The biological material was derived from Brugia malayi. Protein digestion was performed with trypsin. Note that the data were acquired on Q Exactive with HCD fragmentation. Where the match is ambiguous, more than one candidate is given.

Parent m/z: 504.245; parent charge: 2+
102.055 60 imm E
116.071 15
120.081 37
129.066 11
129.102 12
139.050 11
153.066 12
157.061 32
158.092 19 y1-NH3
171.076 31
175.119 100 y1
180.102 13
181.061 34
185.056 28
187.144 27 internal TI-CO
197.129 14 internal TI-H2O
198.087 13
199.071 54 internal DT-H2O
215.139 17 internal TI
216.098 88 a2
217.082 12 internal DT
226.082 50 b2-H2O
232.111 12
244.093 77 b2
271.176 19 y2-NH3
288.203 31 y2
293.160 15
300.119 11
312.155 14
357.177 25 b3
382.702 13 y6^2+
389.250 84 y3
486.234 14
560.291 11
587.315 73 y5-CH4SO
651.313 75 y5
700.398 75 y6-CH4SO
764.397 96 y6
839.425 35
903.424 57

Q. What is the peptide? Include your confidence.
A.
#1 NELM(ox)DTIR: 0.99

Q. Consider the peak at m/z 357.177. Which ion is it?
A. The ion at m/z 357.177 is b3, corresponding to the first 3 residues (NEL), charge 1+.

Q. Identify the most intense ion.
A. The peak at m/z 175.119 is the ion y1, which here means the last residue (R), charge 1+.

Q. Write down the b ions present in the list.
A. b2 and b3.

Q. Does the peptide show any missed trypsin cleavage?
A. None were missed.